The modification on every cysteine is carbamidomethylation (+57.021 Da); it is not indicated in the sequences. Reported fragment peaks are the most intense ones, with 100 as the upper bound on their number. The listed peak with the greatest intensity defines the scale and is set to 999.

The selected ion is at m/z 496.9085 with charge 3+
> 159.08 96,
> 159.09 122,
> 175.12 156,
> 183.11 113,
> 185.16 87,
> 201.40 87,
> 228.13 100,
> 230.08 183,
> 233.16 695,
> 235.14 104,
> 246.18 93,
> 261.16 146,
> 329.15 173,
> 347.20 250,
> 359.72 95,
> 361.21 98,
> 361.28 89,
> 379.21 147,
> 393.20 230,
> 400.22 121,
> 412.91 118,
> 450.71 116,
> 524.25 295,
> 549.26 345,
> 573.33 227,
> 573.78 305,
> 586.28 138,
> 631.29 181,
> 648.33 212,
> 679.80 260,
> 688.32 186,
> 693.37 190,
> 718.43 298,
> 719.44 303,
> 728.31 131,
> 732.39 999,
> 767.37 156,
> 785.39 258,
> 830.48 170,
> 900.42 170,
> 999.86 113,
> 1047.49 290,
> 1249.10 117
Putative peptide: INDVFDHVSDATR (0.99)
PTMs: none
Formula: C63H97N19O23
Calculated monoisotopic mass: 1487.7005 Da
Precursor error: +2.1 ppm
Intensity explained: 44%
Fragment ions: 175.12 -> y1, 347.20 -> y3, 549.26 -> y5, 648.33 -> y6, 785.39 -> y7, 393.20 -> y7(2+), 900.42 -> y8, 450.71 -> y8(2+), 1047.49 -> y9, 524.25 -> y9(2+), 573.78 -> y10(2+), 631.29 -> y11(2+), 688.32 -> y12(2+), 228.13 -> b2, 767.37 -> y7-18, 679.80 -> y12-17(2+), 230.08 -> internal ND, 329.15 -> internal NDV

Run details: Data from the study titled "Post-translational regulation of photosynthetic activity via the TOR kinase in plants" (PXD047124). The sample was prepared from Nicotiana benthamiana. The sample: material: leaf; treatment: biotin labelling; extract: streptavidin enrichment of biotinylated proteins. The protease used was trypsin. Measured on Q Exactive (HCD).